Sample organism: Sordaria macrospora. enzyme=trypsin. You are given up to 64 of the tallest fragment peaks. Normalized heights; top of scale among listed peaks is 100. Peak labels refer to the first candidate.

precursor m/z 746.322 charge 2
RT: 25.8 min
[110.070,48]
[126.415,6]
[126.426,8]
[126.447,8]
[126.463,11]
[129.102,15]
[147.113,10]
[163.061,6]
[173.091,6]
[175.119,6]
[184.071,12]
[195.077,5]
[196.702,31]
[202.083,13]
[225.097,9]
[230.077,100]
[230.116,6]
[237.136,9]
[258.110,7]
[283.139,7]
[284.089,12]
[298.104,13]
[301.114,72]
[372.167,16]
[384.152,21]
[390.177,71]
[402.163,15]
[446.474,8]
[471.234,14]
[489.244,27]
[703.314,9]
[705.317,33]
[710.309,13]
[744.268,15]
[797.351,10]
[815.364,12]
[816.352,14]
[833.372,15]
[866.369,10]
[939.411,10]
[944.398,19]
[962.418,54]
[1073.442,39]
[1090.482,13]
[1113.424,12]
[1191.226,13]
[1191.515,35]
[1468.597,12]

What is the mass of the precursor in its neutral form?
By the relation M = (m/z − 1.00728) × 2, M is 1490.629 Da.

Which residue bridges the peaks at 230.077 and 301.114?
Subtraction gives 71.037, which matches the residue mass of alanine (A) (71.037).

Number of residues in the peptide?
Number of residues: 13.

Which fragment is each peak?
H immonium 110.07; int. AT 173.09; a2 202.08; int. HS 225.10; b2 230.08; int. VH 237.14; int. QE 258.11; b3-NH3 284.09; b3 301.11; y3-H2O 372.17; b4-H2O 384.15; y3 390.18; b4 402.16; y4-H2O 471.23; y4 489.24; y6 705.32; y7-H2O 815.36; y7-NH3 816.35; y7 833.37; y8-H2O 944.40; y8 962.42; y9-NH3 1073.44; y9 1090.48; y10 1191.52

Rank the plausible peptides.
NDATQEQTDVHSF (near certain, 99%)

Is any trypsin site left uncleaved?
No missed sites.

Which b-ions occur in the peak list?
b2, b3 and b4.

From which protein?
Catalase-peroxidase (katG, A0A8S8ZXI8), residues 536 to 548.